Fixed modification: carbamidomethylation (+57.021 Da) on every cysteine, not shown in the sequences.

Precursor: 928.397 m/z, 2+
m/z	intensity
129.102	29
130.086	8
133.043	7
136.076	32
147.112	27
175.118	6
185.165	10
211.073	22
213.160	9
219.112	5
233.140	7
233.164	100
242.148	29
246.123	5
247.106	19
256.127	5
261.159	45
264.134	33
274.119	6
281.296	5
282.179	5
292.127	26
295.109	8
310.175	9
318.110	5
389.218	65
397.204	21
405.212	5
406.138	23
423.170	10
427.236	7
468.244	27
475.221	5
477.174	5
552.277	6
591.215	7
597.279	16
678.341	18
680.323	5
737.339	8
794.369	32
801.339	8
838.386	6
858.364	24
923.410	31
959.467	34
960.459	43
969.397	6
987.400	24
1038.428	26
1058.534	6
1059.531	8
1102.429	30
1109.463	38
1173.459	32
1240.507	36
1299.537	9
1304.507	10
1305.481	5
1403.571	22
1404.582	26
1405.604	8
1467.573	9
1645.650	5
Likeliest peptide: FLQYMADEGGM[Oxidation]EASYK
Estimated probability: 99%
Lower-ranked matches: -
Mods: oxidation on M11
Elemental formula: C81H118N18O28S2
Calculated monoisotopic mass: 1854.7804 Da
Intensity explained: 75%
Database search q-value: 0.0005
Neutral mass: 1854.779 Da
Residues whose order the peaks leave open: F1-L2, G10-M11
Marked peaks:
129.102	29	y1-H2O
130.086	8	y1-NH3
133.043	7	?
136.076	32	Imm-Y
147.112	27	y1
175.118	6	?
185.165	10	?
211.073	22	?
213.160	9	?
219.112	5	?
233.140	7	?
233.164	100	a2
242.148	29	LQ internal
246.123	5	?
247.106	19	?
256.127	5	?
261.159	45	b2
264.134	33	QY-CO internal
274.119	6	?
281.296	5	?
282.179	5	?
292.127	26	QY internal
295.109	8	YM internal
310.175	9	y2
318.110	5	MAD internal
389.218	65	b3
397.204	21	y3
405.212	5	LQY internal
406.138	23	?
423.170	10	QYM internal
427.236	7	?
468.244	27	y4
475.221	5	?
477.174	5	?
552.277	6	b4
591.215	7	?
597.279	16	y5
678.341	18	?
680.323	5	y6-CH4SO
737.339	8	b6-NH3
794.369	32	y8-CH4SO
801.339	8	y7
838.386	6	?
858.364	24	y8
923.410	31	y9-CH4SO
959.467	34	?
960.459	43	?
969.397	6	y9-H2O
987.400	24	y9
1038.428	26	b9-NH3
1058.534	6	?
1059.531	8	?
1102.429	30	y10
1109.463	38	y11-CH4SO
1173.459	32	y11
1240.507	36	y12-CH4SO
1299.537	9	?
1304.507	10	y12
1305.481	5	?
1403.571	22	y13-CH4SO
1404.582	26	y13-CH4SO iso1
1405.604	8	y13-CH4SO iso2
1467.573	9	y13
1645.650	5	?

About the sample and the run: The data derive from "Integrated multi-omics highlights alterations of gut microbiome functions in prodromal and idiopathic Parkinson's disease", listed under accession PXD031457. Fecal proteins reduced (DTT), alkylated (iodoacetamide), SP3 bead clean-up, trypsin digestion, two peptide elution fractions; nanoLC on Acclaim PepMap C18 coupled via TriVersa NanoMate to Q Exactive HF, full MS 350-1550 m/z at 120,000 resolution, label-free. Conditions of this sample: organism: human gut metagenome; material: feces. Digestion was done with trypsin. Spectrometer: Q Exactive HF.